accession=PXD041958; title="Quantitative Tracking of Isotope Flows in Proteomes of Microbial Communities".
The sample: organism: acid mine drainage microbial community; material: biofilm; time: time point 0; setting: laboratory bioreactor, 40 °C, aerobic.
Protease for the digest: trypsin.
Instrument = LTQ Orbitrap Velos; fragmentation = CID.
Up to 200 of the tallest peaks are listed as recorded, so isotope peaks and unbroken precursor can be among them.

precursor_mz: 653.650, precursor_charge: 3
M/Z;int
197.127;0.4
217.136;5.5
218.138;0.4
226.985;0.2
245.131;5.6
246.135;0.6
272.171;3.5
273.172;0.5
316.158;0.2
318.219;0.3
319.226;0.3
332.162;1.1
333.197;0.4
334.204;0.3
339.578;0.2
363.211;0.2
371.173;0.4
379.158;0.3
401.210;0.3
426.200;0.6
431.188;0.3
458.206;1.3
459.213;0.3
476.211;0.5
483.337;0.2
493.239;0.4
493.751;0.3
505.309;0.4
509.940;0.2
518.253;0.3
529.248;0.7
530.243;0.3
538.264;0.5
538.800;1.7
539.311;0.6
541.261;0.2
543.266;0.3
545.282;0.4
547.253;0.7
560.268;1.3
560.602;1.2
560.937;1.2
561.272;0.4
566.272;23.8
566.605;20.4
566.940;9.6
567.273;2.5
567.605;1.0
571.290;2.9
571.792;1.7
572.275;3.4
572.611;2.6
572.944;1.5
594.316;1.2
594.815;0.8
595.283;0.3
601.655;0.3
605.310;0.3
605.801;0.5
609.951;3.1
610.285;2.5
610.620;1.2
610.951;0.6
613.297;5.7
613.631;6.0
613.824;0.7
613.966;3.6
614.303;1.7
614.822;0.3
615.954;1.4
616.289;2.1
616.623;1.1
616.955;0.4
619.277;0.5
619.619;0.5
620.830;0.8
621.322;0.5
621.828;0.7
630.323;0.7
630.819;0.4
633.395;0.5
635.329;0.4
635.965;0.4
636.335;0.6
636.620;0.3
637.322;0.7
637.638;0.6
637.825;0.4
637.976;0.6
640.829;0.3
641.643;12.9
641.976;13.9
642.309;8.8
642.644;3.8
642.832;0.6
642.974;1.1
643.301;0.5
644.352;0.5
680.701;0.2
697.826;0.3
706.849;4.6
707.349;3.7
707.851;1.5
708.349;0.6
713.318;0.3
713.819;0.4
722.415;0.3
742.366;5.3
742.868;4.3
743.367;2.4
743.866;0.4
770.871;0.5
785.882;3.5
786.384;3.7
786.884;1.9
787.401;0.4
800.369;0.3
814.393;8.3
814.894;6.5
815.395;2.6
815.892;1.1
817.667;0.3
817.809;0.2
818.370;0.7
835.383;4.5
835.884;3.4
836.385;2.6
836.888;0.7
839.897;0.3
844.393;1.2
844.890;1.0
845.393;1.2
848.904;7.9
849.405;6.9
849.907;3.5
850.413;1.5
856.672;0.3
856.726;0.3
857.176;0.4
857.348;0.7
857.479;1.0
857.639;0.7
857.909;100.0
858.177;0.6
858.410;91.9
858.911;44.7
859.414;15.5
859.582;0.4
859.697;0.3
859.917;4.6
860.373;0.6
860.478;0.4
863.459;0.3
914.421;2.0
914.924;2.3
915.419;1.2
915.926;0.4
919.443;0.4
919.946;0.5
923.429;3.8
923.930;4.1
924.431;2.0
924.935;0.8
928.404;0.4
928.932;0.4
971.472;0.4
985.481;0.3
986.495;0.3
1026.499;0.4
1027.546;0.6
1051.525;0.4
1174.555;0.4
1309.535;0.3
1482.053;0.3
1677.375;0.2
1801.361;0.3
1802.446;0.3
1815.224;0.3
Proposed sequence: LMSGSADGVGVQATFHEPR
Match confidence: very high, 99%
Alternatives: n/a
Chemical formula: C83H131N25O28S
Theoretical neutral mass: 1957.9316 Da
Intensity explained: 69%
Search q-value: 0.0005
Annotation:
217.136 → a2
218.138 → a2 isotope
245.131 → b2
246.135 → b2 isotope
272.171 → y2
273.172 → y2 isotope
332.162 → b3
371.173 → b4-H2O
401.210 → y3
458.206 → b5-H2O
459.213 → b5-H2O isotope
529.248 → b6-H2O
543.266 → y16+++
547.253 → b6
571.290 → y10++
571.792 → y10++ isotope
572.275 → y17+++
572.611 → y17+++ isotope
572.944 → y17+++ 2nd isotope
615.954 → y18+++
616.289 → y18+++ isotope
616.623 → y18+++ 2nd isotope
616.955 → y18+++ 3rd isotope
620.830 → y11++
706.849 → y13++
707.349 → y13++ isotope
707.851 → y13++ 2nd isotope
708.349 → y13++ 3rd isotope
742.366 → y14++
742.868 → y14++ isotope
743.367 → y14++ 2nd isotope
743.866 → y14++ 3rd isotope
785.882 → y15++
786.384 → y6
814.393 → y16++
814.894 → y16++ isotope
815.395 → y16++ 2nd isotope
815.892 → y16++ 3rd isotope
818.370 → b9
835.383 → b17-H2O++
835.884 → b17-H2O++ isotope
836.385 → b17-H2O++ 2nd isotope
836.888 → b17-H2O++ 3rd isotope
844.393 → b17++
844.890 → b17++ isotope
845.393 → b17++ 2nd isotope
848.904 → y17-H2O++
849.405 → y17-H2O++ isotope
849.907 → y17-H2O++ 2nd isotope
850.413 → y17-H2O++ 3rd isotope
857.909 → y17++
858.410 → y17++ isotope
858.911 → y17++ 2nd isotope
859.414 → y17++ 3rd isotope
914.421 → y18-H2O++
914.924 → y18-H2O++ isotope
915.419 → y18-H2O++ 2nd isotope
915.926 → y18-H2O++ 3rd isotope
923.429 → y18++
923.930 → y18++ isotope
924.431 → y18++ 2nd isotope
924.935 → y18++ 3rd isotope
985.481 → y8